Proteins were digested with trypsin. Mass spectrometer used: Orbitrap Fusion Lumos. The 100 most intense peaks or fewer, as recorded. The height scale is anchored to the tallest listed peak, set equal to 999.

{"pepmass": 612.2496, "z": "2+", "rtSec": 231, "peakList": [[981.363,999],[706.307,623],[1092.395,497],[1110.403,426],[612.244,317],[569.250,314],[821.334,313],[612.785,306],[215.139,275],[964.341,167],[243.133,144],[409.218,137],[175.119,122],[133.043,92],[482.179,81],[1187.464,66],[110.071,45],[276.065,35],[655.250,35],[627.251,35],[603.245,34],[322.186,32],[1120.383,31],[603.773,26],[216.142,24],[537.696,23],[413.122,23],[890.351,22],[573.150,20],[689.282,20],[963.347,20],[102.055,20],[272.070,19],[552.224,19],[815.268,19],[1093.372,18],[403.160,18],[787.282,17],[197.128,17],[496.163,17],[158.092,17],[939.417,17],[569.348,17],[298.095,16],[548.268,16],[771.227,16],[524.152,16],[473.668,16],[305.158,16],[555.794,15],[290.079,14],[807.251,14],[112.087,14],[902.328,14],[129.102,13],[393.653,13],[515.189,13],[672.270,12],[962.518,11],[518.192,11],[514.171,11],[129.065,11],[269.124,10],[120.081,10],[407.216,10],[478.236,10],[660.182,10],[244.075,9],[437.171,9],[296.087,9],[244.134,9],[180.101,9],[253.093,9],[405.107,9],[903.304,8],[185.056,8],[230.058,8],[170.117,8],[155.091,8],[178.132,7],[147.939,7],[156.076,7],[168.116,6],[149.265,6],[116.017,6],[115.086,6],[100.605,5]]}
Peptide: LEC[Carbamidomethyl]DHC[Carbamidomethyl]SFR, near certain
Molecular formula: C49H74N16O17S2; Calculated monoisotopic mass: 1222.4859 Da; Matched intensity: 85%; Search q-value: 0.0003; Measured neutral mass: 1222.485 Da
Explained peaks:
- 981.363: y7
- 706.307: y5
- 1092.395: y8-H2O
- 1110.403: y8
- 612.244: prec^2
- 569.250: y4
- 821.334: y6
- 215.139: a2
- 964.341: y7-NH3
- 243.133: b2
- 409.218: y3
- 175.119: y1
- 133.043: C(cam) immonium
- 482.179: y7-H2O^2
- 110.071: H immonium
- 276.065: internal C[Carbamidomethyl]D
- 655.250: b5
- 627.251: a5
- 603.245: prec-H2O^2
- 322.186: y2
- 216.142: a2+i
- 413.122: internal C[Carbamidomethyl]DH
- 573.150: internal C[Carbamidomethyl]DHC[Carbamidomethyl]
- 689.282: y5-NH3
- 963.347: y7-H2O
- 102.055: E immonium
- 272.070: internal EC[Carbamidomethyl]-H2O
- 552.224: y4-NH3
- 815.268: b6
- 1093.372: y8-NH3
- 403.160: b3
- 787.282: a6
- 158.092: y1-NH3
- 298.095: internal HC[Carbamidomethyl]
- 305.158: y2-NH3
- 290.079: internal EC[Carbamidomethyl]
- 112.087: R-NH3 immonium
- 518.192: b4
- 120.081: F immonium
- 244.134: b2+i
- 253.093: internal DH
- 405.107: internal EC[Carbamidomethyl]D